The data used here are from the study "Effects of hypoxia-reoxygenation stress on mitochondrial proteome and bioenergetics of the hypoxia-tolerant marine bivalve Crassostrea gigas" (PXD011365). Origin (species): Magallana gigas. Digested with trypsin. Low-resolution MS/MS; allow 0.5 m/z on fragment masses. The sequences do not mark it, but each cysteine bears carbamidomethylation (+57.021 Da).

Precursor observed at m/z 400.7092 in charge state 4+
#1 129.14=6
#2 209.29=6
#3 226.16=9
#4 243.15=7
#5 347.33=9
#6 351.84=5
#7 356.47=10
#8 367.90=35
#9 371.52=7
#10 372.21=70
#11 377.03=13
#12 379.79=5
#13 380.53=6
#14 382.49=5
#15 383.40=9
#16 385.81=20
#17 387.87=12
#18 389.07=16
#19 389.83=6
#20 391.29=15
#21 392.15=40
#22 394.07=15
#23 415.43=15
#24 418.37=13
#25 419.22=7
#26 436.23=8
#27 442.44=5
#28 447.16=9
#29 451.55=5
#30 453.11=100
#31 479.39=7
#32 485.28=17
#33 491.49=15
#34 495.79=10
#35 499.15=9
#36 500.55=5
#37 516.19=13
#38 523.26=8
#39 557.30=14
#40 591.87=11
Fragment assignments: 347.33 -> y3, 418.37 -> y4, 356.47 -> y7++, 377.03 -> y10+++, 415.43 -> y11+++, 453.11 -> y12+++, 495.79 -> y13+++, 523.26 -> b9++, 591.87 -> b10++, 129.14 -> y1-H2O, 226.16 -> b2-H2O, 436.23 -> y8++ or b7-H2O++
Proposed peptides:
- DKLDKECGVHAVTK | 99%
Modifications: only the fixed ones; Calculated mass: 1598.8086 Da; Intensity explained: 36%; Cleavages seen: 8 of 13; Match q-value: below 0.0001; Residues whose order the peaks leave open: K5-C7, G8-V9, V12-K14